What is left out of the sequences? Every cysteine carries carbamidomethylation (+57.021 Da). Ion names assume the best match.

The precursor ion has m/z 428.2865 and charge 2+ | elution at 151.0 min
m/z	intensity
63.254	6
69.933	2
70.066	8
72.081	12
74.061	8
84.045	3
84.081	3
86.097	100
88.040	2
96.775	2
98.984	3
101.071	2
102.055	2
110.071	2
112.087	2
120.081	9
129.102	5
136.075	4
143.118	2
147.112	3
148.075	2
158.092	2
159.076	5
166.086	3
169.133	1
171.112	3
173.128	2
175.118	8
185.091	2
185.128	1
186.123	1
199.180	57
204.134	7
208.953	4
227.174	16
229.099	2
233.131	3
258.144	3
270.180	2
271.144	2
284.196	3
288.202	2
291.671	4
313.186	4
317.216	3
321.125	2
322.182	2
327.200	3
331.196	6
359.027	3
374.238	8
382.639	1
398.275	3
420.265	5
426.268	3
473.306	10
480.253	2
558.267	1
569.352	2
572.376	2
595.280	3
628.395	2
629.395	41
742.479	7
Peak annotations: 147.112 -> y_1, 204.134 -> y_2, 317.216 -> y_3, 374.238 -> y_4, 473.306 -> y_5, 572.376 -> y_6, 629.395 -> y_7, 742.479 -> y_8, 227.174 -> b_2, 284.196 -> b_3, 129.102 -> y_1-H2O, 186.123 -> y_2-H2O, 199.180 -> a_2, 143.118 -> int LG-CO, 171.112 -> int LG, 270.180 -> int LGV, 313.186 -> int GVVG, 327.200 -> int VGLG, 72.081 -> V immonium, 84.081 -> K-NH3 immonium, 86.097 -> L/I immonium
ID: ILGVVGLGK
Confidence: 0.99
Modifications: none
Precursor error: -0.6 ppm
Bonds covered: 8 of 8
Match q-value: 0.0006
Precursor neutral mass: 854.558 Da
Residues whose order the peaks leave open: none

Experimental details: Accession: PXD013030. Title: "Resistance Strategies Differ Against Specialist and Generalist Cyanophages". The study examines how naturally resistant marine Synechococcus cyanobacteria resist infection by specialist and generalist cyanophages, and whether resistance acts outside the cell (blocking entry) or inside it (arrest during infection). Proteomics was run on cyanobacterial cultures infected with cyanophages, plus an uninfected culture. Sample conditions: organism: Synechococcus; treatment: cyanophage infection. Peptides were generated by digestion with trypsin. The instrument in this experiment was Q Exactive; ions were fragmented by HCD.